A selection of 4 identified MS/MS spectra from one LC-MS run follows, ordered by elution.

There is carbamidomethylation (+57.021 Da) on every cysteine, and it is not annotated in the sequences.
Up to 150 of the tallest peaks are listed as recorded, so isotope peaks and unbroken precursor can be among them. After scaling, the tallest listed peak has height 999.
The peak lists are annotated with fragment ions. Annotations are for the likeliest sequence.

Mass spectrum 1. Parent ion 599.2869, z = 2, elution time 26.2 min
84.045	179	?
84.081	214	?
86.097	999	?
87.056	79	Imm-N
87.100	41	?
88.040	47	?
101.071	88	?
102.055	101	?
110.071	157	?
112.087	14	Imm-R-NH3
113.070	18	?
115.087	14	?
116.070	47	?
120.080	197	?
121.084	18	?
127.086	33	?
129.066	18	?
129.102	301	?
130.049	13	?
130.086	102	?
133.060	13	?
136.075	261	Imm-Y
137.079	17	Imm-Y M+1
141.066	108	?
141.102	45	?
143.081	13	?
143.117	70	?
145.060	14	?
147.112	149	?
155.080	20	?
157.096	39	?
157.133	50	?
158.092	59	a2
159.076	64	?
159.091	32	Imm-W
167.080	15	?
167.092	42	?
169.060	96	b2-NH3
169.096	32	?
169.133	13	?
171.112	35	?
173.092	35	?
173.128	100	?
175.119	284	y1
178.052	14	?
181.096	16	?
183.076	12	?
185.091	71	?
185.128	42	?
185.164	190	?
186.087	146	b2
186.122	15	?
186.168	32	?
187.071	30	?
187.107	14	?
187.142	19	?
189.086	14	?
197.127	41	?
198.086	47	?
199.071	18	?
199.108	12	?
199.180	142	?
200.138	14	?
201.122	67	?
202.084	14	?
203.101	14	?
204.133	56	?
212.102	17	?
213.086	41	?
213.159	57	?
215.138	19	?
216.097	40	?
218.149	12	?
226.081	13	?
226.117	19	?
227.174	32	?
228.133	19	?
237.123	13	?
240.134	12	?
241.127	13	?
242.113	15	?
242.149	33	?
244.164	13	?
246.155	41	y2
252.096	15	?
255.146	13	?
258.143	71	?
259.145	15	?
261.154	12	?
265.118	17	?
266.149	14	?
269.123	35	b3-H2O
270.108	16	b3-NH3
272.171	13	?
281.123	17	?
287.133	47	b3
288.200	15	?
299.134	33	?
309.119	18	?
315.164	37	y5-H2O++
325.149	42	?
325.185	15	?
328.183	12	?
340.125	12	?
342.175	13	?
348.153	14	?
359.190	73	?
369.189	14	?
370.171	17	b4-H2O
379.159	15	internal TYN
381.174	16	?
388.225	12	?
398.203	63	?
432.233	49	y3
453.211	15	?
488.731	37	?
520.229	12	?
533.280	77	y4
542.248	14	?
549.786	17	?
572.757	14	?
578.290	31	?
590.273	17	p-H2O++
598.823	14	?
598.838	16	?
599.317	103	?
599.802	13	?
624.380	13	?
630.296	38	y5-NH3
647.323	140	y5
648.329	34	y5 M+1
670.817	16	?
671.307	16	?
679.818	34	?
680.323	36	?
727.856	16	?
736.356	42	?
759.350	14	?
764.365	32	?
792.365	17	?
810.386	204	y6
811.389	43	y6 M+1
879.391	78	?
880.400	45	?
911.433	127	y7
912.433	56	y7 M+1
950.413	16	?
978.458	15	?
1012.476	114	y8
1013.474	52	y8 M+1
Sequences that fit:
1. ANTTYNTWAR (prob. 99%)
Chemical formula: C52H76N16O17
Share of listed intensity explained: 27%
Protein: Uncharacterized protein (PHATRDRAFT_42871, B7FPV0)
Residues the ladder does not order: A1-N2

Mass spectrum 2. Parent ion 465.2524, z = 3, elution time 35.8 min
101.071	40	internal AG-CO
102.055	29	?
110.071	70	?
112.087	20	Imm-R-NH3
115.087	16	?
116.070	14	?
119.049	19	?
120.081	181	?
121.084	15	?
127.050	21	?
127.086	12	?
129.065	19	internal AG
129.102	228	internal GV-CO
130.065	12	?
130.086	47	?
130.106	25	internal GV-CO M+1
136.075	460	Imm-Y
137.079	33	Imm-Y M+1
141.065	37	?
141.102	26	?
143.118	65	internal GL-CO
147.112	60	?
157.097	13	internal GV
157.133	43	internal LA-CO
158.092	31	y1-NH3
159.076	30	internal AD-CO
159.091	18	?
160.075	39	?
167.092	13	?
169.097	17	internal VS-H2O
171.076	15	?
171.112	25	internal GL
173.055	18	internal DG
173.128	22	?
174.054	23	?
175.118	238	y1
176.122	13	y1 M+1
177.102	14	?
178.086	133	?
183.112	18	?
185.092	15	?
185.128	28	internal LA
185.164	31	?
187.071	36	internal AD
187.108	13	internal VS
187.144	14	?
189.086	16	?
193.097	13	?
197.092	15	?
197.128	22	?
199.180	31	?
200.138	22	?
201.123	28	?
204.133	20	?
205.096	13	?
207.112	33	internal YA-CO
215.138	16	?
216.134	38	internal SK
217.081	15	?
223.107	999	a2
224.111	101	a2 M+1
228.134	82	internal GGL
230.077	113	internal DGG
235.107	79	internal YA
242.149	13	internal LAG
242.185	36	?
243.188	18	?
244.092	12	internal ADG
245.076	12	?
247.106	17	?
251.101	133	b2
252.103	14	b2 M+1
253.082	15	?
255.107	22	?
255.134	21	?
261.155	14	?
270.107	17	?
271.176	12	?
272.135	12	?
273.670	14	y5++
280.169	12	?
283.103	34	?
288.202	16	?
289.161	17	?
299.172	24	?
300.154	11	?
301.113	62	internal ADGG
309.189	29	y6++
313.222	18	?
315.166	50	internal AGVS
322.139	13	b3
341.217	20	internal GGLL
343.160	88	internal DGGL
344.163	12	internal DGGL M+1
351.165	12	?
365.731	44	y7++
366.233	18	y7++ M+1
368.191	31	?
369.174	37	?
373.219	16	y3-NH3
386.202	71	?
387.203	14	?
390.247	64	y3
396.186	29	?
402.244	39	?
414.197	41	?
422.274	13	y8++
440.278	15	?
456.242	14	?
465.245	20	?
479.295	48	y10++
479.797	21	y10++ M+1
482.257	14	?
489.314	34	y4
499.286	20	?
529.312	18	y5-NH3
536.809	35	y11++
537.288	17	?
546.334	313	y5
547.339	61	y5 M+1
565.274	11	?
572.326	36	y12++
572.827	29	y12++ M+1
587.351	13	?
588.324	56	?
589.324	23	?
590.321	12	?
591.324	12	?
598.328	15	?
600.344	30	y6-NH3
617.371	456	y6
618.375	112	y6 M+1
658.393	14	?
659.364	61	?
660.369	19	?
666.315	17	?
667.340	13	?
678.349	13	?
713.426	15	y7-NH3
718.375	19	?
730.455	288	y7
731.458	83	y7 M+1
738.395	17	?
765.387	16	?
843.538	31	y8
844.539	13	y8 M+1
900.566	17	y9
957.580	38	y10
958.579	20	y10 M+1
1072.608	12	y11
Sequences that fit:
1. SYADGGLLAGVSKR (prob. 99%)
Chemical formula: C60H100N18O20
Share of listed intensity explained: 71%
Protein: Uncharacterized protein (PHATRDRAFT_50051, B7GCR7)
Residues the ladder does not order: S1-Y2, S12-K13

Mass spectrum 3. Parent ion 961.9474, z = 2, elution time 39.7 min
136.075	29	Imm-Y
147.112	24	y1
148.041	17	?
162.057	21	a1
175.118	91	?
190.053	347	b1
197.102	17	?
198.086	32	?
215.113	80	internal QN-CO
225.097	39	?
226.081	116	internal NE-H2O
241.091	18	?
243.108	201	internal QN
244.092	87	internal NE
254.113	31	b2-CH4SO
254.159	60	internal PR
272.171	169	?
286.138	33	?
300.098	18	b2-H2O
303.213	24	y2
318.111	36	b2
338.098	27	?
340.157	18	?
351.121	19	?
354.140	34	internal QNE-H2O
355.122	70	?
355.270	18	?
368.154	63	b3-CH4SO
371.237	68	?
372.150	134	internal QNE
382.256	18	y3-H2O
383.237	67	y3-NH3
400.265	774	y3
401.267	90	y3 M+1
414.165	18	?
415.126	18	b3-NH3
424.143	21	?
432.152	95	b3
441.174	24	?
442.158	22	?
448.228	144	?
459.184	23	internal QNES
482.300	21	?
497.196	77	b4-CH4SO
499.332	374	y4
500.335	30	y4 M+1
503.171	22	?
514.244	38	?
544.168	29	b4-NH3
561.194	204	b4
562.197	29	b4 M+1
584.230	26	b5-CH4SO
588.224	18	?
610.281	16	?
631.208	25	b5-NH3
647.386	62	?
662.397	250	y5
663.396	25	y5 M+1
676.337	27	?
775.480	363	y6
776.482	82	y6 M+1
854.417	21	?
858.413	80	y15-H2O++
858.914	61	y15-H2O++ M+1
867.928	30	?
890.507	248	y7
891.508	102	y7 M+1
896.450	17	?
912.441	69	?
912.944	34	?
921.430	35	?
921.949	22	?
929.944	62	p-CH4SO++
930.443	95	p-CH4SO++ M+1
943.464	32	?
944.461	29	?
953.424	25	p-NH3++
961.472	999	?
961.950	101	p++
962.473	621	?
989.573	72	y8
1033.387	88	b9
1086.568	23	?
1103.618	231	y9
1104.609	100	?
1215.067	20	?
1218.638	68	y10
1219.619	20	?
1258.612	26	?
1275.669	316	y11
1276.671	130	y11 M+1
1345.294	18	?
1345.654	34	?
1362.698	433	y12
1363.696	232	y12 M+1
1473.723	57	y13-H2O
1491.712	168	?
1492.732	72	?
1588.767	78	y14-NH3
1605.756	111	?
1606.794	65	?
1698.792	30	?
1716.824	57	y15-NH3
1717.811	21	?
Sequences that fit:
1. (+42.01)-M(+15.99)QNESGDNVDLYVPRK (prob. 99%)
Chemical formula: C80H127N23O30S
Share of listed intensity explained: 64%
Protein: 40S ribosomal protein S21 (PTTT1_LOCUS33654, A0A8J9SAC0)
Residues the ladder does not order: none

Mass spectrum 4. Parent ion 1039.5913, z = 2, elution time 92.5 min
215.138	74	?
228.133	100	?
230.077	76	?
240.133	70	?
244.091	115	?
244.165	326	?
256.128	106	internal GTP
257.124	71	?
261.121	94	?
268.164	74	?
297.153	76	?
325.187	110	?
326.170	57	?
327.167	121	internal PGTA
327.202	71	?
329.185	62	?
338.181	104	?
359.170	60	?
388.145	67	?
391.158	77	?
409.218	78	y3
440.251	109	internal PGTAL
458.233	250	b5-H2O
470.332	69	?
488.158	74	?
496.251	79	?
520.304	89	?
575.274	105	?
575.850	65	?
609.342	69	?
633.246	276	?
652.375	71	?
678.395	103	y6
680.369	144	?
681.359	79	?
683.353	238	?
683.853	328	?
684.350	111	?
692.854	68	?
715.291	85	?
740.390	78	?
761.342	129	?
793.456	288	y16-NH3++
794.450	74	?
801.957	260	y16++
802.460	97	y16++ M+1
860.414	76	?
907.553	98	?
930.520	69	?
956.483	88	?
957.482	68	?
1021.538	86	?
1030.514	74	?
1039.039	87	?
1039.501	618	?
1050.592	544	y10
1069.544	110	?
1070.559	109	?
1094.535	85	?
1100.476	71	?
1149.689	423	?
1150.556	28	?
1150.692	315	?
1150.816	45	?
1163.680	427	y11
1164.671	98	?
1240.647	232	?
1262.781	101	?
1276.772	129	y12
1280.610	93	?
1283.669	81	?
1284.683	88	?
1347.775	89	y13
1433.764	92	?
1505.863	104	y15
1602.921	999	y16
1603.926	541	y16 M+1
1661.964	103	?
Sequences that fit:
1. VAFGTPGTALLGTTLGVLFSR (prob. 90%)
Chemical formula: C96H156N24O27
Share of listed intensity explained: 37%
Protein: UBA domain-containing protein (PTTT1_LOCUS12276, A0A8J9SHV9)
Residues the ladder does not order: V1-T5, G7-T8, G12-L15, G16-L18, F19-R21

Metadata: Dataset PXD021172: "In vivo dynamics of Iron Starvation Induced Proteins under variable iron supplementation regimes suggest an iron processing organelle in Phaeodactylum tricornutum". Sample from Phaeodactylum tricornutum. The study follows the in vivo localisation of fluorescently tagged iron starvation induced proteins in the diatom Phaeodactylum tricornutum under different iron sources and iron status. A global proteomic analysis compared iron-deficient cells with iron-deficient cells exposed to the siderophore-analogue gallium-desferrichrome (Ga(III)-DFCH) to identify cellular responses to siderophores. Experimental condition: material: cells. Cleaved with trypsin. Data acquired on Q Exactive Plus.